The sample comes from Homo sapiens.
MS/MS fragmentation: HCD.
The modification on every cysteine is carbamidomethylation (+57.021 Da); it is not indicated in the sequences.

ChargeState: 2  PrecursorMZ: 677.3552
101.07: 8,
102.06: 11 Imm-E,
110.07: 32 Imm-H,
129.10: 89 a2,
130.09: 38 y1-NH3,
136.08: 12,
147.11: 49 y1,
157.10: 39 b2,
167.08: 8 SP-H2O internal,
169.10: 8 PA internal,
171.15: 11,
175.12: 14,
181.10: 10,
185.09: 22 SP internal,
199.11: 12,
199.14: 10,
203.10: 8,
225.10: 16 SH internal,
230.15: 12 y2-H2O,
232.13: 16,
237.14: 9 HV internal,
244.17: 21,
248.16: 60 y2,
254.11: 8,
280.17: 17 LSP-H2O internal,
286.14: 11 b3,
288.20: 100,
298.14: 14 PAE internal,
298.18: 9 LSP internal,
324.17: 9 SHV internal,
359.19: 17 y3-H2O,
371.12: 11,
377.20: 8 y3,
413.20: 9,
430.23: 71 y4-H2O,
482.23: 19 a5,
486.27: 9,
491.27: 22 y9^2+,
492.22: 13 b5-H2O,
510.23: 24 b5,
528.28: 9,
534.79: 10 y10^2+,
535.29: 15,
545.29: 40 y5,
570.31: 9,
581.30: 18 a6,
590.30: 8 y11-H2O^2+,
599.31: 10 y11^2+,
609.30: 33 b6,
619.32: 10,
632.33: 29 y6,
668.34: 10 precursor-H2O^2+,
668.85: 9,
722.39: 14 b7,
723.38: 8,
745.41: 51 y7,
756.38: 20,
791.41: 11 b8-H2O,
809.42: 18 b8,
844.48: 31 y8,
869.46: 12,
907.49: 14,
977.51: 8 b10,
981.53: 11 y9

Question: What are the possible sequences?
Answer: GVESHVLSPAETK [0.99]

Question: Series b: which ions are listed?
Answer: b2, b3, b5, b6, b7, b8 and b10.

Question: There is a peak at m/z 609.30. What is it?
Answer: m/z 609.30 is b6: the first 6 residues (GVESHV), charge 1+.

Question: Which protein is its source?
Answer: Sarcosine dehydrogenase, mitochondrial (SARDH, Q9UL12), residues 176 to 188.

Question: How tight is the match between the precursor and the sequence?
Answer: The calculated m/z equals 677.3541; accordingly, the error equals +1.7 ppm.